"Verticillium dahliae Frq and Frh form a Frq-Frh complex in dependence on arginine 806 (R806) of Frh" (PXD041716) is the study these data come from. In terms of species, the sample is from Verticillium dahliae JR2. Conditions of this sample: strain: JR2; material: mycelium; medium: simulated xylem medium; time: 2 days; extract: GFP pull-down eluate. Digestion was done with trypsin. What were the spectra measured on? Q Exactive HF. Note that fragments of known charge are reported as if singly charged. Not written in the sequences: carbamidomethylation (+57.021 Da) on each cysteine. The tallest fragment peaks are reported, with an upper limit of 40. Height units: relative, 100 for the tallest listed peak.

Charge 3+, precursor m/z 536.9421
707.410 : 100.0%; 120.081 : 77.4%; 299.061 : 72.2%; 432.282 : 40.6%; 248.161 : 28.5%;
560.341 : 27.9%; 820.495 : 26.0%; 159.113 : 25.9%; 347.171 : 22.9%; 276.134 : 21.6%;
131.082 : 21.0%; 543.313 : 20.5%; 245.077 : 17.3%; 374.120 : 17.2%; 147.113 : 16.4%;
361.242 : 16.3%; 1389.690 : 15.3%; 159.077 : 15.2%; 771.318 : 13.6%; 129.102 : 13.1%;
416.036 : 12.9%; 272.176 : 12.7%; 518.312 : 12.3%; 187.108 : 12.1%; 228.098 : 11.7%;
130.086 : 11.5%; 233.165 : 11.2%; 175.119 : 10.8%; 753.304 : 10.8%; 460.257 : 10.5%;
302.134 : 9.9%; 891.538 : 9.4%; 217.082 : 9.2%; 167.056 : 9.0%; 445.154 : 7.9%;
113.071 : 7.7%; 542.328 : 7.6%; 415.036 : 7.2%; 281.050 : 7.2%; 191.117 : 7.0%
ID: GTSVDEEALFQALTK (prob. 99%)
Formula: C70H113N17O26; Precursor mass error: +0.1 ppm; Intensity explained: 76%; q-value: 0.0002; Protein match: D-isomer specific 2-hydroxyacid dehydrogenase NAD-binding domain-containing protein (BJF96_g5813, A0A2J8D4G8); Position in protein: 237-251; Organism: Verticillium dahliae; Neutral mass: 1607.804 Da; Stretches of unproven order: G1-T2, S3-E7
Annotated peaks: y1 at 147.113, y2 at 248.161, y3 at 361.242, y4 at 432.282, y5 at 560.341, y6 at 707.410, y7 at 820.495, y8 at 891.538, b2 at 159.077, y1-H2O at 129.102, y1-NH3 at 130.086, y5-H2O at 542.328, y5-NH3 at 543.313, b3-H2O at 228.098, b8-H2O at 771.318, a2 at 131.082, SV-CO internal at 159.113, SV internal at 187.108, DE-CO internal at 217.082, DE internal at 245.077, FQ internal at 276.134, SVD internal at 302.134, FQA internal at 347.171, DEE internal at 374.120, DEEA internal at 445.154, ALFQ internal at 460.257, immonium F at 120.081